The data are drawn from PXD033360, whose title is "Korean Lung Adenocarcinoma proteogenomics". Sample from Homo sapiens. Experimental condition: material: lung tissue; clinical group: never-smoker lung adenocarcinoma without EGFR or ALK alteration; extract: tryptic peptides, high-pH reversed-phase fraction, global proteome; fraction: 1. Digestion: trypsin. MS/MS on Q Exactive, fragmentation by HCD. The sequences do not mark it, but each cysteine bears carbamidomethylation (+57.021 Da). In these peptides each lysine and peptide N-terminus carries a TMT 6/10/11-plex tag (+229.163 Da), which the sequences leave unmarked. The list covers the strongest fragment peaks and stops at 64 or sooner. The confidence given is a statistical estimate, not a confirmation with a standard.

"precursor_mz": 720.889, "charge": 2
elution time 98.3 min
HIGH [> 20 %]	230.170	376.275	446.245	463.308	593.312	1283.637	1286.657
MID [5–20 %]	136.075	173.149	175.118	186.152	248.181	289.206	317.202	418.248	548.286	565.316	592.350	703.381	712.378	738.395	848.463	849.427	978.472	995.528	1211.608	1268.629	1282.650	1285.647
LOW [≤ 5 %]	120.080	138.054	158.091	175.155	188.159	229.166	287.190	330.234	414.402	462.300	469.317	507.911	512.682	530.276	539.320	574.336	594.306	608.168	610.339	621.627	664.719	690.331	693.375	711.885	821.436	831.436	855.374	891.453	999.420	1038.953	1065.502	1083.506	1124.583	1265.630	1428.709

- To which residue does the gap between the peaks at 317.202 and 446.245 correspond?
  The spacing of 129.043 matches glutamate (E), whose residue mass is 129.043.

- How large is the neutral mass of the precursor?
  The neutral mass is 1439.763 Da, from (m/z − 1.00728) × 2.

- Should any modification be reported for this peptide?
  No, none.

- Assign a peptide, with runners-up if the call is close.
  1. SEFQQESK, probability 98%

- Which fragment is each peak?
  {"whole tag": 230.170, "b2": 446.245, "y2": 463.308, "b3": 593.312, "y1": 376.275, "y3": 592.350, "b1": 317.202, "b6": 978.472, "prec-NH3²⁺": 712.378, "b5": 849.427, "a2": 418.248, "y6": 995.528, "a1": 289.206, "y4-NH3": 703.381, "a3": 565.316, "y5": 848.463, "y7": 1124.583, "prec-H2O²⁺": 711.885, "a5": 821.436, "b7": 1065.502, "imm(F)": 120.080, "y3-H2O": 574.336}

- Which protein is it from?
  Protein FAM76B (FAM76B, Q5HYJ3), residues 45 to 52.